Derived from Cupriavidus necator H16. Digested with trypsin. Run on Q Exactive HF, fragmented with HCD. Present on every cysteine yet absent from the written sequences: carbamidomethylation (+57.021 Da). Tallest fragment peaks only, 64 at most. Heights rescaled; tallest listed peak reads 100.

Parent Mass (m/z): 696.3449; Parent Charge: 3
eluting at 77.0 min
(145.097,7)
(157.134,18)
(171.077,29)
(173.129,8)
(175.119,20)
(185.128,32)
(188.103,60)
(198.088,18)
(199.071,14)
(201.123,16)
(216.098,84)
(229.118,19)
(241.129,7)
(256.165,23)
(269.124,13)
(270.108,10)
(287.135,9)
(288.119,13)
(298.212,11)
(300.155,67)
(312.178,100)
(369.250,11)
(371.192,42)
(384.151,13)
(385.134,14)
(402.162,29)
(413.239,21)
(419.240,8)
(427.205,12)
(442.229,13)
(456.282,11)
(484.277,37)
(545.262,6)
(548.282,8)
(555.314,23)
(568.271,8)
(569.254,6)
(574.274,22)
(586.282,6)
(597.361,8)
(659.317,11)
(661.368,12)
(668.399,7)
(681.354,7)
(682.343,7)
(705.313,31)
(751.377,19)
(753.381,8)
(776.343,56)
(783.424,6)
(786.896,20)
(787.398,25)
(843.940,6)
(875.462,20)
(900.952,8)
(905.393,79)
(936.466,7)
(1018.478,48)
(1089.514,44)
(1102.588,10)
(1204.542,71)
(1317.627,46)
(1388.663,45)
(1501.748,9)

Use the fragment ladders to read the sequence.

Charge 3+ and m/z 696.3449 put the neutral mass of the precursor at 2086.013 Da.

Reading from the C-terminal end, the y series starts at water plus a proton (19.018):
y1 175.119: +156.101 = R
y2 312.178: +137.059 = H
y3 427.205: +115.027 = D
y4 574.274: +147.069 = F
y5 705.313: +131.039 = M
y7 905.393: +200.080 = a mass that would fit A + E
y8 1018.478: +113.085 = L/I
y9 1089.514: +71.036 = A
y10 1204.542: +115.028 = D
y11 1317.627: +113.085 = L/I
y12 1388.663: +71.036 = A
y13 1501.748: +113.085 = L/I
Last y -> MH+ (whole peptide): 585.27 = a gap that this step does not resolve

Beginning at a proton (1.007), read the b ions from the N-terminus:
b2 216.098: +215.091 = a mass that would fit N + T, or Q + S
b3 287.135: +71.037 = A
b4 402.162: +115.027 = D
b6 586.282: +184.120 = a mass that would fit A + L/I

So far the sequence reads (215.091 Da)AD(184.120 Da)LALDAL(200.080 Da)MFDHR, with masses in place of the unread parts. Mass does not tell L from I, so L stands for either.

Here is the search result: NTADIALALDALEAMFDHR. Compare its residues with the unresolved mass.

The gap of 215.091 is NT, calculated 215.091.
The gap of 184.120 is IA, calculated 184.121.
The gap of 200.080 is EA, calculated 200.080.
Peptide mass: 2086.015 Da (calculated).

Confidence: almost certain, 99%
Assigned peaks:
312.178: y2
216.098: b2
905.393: y7
1204.542: y10
300.155: ADI internal
188.103: a2
1018.478: y8
1317.627: y11
1388.663: y12
1089.514: y9
371.192: ADIA internal
185.128: IA internal
705.313: y5
402.162: b4
787.398: y14++ iso1
256.165: ALA internal
574.274: y4
413.239: DIAL internal
175.119: y1
786.896: y14++
229.118: DI internal
751.377: y13++
198.088: b2-H2O
157.134: IA-CO internal
201.123: DI-CO internal
199.071: b2-NH3
385.134: b4-NH3
384.151: b4-H2O
269.124: b3-H2O
288.119: TAD internal
427.205: y3
659.317: y11++
369.250: IALA internal
298.212: IAL internal
270.108: b3-NH3
1501.748: y13
287.135: b3
900.952: y16++
753.381: b8-NH3
568.271: b6-H2O
681.354: b7-H2O
936.466: y17++
682.343: b7-NH3
569.254: b6-NH3
586.282: b6
545.262: y9++